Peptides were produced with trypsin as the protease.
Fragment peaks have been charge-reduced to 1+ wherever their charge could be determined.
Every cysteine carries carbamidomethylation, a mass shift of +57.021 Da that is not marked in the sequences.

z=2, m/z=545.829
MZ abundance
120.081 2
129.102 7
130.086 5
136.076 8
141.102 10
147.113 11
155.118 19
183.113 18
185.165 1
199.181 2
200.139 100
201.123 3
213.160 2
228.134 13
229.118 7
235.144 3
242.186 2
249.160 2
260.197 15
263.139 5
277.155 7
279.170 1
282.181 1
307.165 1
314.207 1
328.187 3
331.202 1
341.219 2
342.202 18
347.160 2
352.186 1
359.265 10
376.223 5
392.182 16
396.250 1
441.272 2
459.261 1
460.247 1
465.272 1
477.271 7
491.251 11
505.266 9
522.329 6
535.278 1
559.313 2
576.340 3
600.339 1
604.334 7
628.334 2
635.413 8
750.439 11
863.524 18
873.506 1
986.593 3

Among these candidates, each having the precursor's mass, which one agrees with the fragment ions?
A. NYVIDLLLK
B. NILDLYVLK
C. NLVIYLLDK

(B)
The b and y ions that match come to 2 for A, 9 for B and 3 for C.

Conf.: 99%
Peaks accounted for: 147.11 = y1, 260.20 = y2, 359.27 = y3, 522.33 = y4, 635.41 = y5, 750.44 = y6, 863.52 = y7, 228.13 = b2, 341.22 = b3, 129.10 = y1-H2O, 130.09 = y1-NH3, 242.19 = y2-H2O, 200.14 = a2, 185.17 = int. VL-CO, 201.12 = int. LD-CO, 213.16 = int. VL, 229.12 = int. LD, 235.14 = int. YV-CO, 249.16 = int. LY-CO, 263.14 = int. YV, 277.16 = int. LY, 342.20 = int. ILD, 376.22 = int. LYV, 392.18 = int. DLY, 491.25 = int. DLYV, 505.27 = int. LDLY, 136.08 = imm Y